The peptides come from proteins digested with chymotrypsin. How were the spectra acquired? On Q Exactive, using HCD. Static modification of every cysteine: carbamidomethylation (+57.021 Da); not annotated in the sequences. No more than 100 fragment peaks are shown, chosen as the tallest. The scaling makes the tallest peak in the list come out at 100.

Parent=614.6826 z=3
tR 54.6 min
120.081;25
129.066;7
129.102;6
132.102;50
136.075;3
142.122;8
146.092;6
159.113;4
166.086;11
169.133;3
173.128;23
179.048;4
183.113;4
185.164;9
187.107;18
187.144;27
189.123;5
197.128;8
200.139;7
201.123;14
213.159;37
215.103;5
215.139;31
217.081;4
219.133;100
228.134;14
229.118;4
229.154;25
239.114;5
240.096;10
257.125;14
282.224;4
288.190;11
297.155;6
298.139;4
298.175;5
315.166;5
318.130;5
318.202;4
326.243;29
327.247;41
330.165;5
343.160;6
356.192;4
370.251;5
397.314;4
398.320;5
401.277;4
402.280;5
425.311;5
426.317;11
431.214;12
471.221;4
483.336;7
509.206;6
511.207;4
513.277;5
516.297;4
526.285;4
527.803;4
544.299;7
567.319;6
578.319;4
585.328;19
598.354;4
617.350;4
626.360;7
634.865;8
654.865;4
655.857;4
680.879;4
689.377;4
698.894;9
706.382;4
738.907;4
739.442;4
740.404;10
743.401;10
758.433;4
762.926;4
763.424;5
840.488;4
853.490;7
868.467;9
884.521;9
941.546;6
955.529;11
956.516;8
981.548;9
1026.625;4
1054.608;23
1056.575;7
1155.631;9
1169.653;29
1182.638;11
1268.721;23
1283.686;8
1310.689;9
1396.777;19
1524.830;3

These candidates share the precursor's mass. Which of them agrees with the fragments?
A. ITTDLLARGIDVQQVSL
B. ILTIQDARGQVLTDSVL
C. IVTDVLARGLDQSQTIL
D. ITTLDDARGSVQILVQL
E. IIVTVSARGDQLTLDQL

A fits best. Ion types: b and y; matched: 16 for A, 6 for B, 3 for C, 3 for D and 2 for E.

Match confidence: 99%
Identified fragments: 132.102 [y1] | 219.133 [y2] | 318.202 [y3] | 215.139 [b2] | 431.214 [b4] | 544.299 [b5] | 884.521 [b8] | 941.546 [b9] | 1169.653 [b11] | 585.328 [b11 2+] | 1268.721 [b12] | 634.865 [b12 2+] | 1396.777 [b13] | 698.894 [b13 2+] | 1524.830 [b14] | 762.926 [b14 2+] | 201.123 [y2-H2O] | 197.128 [b2-H2O] | 298.175 [b3-H2O] | 526.285 [b5-H2O] | 187.144 [a2] | 288.190 [a3] | 159.113 [int(VS-CO)] | 187.107 [int(VS)] | 200.139 [int(VQ-CO)] | 215.103 [int(DV)] | 217.081 [int(TD)] | 228.134 [int(VQ)] | 229.118 [int(DL)] | 257.125 [int(QQ)] | 297.155 [int(QVS-H2O)] | 315.166 [int(QVS)] | 318.130 [int(TTD)] | 330.165 [int(TDL)] | 343.160 [int(DVQ)] | 356.192 [int(VQQ)] | 471.221 [int(DVQQ)] | 763.424 [b14 2+ 13C]